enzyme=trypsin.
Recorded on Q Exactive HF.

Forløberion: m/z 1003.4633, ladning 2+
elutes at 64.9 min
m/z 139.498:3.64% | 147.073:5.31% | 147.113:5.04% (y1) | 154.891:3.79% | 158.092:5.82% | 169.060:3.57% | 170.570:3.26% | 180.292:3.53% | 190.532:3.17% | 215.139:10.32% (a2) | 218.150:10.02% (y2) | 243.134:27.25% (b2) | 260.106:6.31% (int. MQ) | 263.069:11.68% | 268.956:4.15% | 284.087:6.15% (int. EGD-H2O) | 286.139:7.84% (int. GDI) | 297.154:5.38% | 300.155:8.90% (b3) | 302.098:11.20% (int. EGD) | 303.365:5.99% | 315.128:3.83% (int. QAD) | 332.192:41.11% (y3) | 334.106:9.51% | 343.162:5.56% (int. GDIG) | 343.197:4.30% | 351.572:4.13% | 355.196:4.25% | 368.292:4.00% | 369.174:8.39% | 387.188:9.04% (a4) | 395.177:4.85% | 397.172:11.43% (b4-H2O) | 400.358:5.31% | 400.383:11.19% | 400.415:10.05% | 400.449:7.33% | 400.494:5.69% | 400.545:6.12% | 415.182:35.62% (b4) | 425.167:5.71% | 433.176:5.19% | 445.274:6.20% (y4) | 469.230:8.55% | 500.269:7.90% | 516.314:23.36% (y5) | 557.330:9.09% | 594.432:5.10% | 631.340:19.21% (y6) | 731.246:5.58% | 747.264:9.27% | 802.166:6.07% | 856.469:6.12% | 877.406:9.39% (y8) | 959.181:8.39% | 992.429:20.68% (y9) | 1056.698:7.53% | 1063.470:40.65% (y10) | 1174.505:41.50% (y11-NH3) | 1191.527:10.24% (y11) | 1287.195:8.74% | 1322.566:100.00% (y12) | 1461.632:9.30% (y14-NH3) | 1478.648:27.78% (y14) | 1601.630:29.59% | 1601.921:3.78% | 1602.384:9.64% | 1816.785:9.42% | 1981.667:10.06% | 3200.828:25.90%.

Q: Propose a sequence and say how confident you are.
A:
1) LEGDIGVMQADMDDAINAK (firm, 99%)

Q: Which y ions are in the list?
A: y1, y2, y3, y4, y5, y6, y8, y9, y10, y11, y12 and y14.

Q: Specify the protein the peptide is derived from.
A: Paramyosin (P06198), residues 647 to 665 (other genes whose proteins hold it: 1).

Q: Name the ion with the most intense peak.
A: The signal at m/z 1322.566 is annotated y12: the last 12 residues (MQADMDDAINAK), charge 1+.